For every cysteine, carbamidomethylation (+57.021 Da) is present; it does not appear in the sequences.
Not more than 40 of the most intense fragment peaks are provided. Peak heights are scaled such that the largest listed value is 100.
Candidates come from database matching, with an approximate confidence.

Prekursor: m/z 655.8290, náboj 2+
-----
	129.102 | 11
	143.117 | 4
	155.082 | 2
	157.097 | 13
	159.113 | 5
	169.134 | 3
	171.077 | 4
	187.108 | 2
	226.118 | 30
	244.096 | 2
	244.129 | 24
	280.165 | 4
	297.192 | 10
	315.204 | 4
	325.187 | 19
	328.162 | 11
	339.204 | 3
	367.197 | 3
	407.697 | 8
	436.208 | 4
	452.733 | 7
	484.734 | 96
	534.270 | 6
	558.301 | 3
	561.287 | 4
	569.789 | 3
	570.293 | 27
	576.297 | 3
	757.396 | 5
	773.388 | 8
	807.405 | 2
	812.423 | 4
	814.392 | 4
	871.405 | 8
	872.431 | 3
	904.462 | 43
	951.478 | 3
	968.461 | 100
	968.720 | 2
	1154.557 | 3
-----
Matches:
1. GVSVPGPM(ox)GPSGPR | 75%
2. GVSVPGP(ox)MGPSGPR | 15%
The fragments leave the site open.
From protein: Collagen alpha-1(I) chain (Col1a1, P02454)
Protein positions: 163-176
Measured neutral mass: 1309.643 Da
Identified fragments for the first candidate:
-----
	129.102 | 11 = a2
	143.117 | 4 = n/a
	155.082 | 2 = int PG
	157.097 | 13 = b2
	159.113 | 5 = int VS-CO
	169.134 | 3 = n/a
	171.077 | 4 = n/a
	187.108 | 2 = int VS
	226.118 | 30 = b3-H2O
	244.096 | 2 = n/a
	244.129 | 24 = b3
	280.165 | 4 = n/a
	297.192 | 10 = n/a
	315.204 | 4 = n/a
	325.187 | 19 = b4-H2O
	328.162 | 11 = n/a
	339.204 | 3 = n/a
	367.197 | 3 = n/a
	407.697 | 8 = y8++
	436.208 | 4 = y9++
	452.733 | 7 = y10-CH4SO++
	484.734 | 96 = y10++
	534.270 | 6 = y11++
	558.301 | 3 = n/a
	561.287 | 4 = n/a
	569.789 | 3 = n/a
	570.293 | 27 = y6
	576.297 | 3 = n/a
	757.396 | 5 = n/a
	773.388 | 8 = n/a
	807.405 | 2 = y9-CH4SO
	812.423 | 4 = n/a
	814.392 | 4 = y8
	871.405 | 8 = y9
	872.431 | 3 = n/a
	904.462 | 43 = y10-CH4SO
	951.478 | 3 = n/a
	968.461 | 100 = y10
	968.720 | 2 = n/a
	1154.557 | 3 = y12
-----

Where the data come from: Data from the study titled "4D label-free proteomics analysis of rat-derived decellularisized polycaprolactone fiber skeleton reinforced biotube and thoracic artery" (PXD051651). Origin (species): Rattus norvegicus. Decellularized scaffolds trypsin-digested; peptides separated on EASY-nLC 1000 nano-UHPLC, NSI ionization, analysed label-free (4D) on Orbitrap Exploris 480. For digestion, trypsin was used. Ion dissociation was performed by HCD.